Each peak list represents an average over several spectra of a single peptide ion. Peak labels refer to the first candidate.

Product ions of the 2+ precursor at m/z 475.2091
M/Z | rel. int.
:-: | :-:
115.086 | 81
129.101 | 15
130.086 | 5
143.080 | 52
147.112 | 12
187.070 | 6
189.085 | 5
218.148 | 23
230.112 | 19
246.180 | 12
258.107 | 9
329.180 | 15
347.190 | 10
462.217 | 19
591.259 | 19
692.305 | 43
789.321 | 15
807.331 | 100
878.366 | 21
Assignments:
m/z 147.11: y1 +K
m/z 218.15: y2 +A
m/z 347.19: y3 +E
m/z 462.22: y4 +D
m/z 591.26: y5 +E
m/z 692.31: y6 +T
m/z 807.33: y7 +D
m/z 878.37: y8 +A
m/z 143.08: b2 +AA
m/z 258.11: b3 +D
m/z 129.10: y1-H2O
m/z 130.09: y1-NH3
m/z 329.18: y3-H2O
m/z 789.32: y7-H2O
m/z 115.09: a2
m/z 230.11: a3
m/z 187.07: internal AD
Possible sequences: {"AADTEDEAK": 0.99}
Elemental formula: C37H60N10O19; Monoisotopic mass: 948.4036 Da; Source protein: Chaperone protein HtpG (htpG, P0A6Z3); Residues: 580-588; Taxon: Escherichia coli; Residues whose order the peaks leave open: none

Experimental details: The sample was sourced from Escherichia coli. The spectra were recorded with HCD fragmentation.